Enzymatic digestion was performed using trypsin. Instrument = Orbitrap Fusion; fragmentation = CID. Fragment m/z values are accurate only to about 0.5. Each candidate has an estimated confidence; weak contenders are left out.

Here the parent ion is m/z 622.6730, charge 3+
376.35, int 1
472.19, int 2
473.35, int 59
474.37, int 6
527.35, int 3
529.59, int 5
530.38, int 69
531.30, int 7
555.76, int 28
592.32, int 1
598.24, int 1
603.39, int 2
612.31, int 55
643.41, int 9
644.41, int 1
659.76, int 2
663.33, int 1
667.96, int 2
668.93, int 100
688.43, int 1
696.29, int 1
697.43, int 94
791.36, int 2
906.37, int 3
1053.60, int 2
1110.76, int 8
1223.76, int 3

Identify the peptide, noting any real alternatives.
[TMT6plex]-C[Carbamidomethyl]MAAGADFGLLGPK[TMT6plex] (0.99)

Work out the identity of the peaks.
{"y2": 473.35, "y3": 530.38, "y4": 643.41, "b3": 592.32, "b4": 663.33, "b6": 791.36, "b7": 906.37, "b8++": 527.35, "b9": 1110.76, "b9++": 555.76, "b10": 1223.76, "b10++": 612.31, "b11++": 668.93, "b12++": 697.43, "b10-H2O++": 603.39, "b11-H2O++": 659.76, "y2 13C": 474.37, "y3 13C": 531.30, "y4 13C": 644.41}

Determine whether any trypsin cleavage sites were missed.
Zero.

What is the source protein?
Cobalamin synthesis protein P47K (PAPYR_6463, A0ABQ8UME8), residues 660 to 673.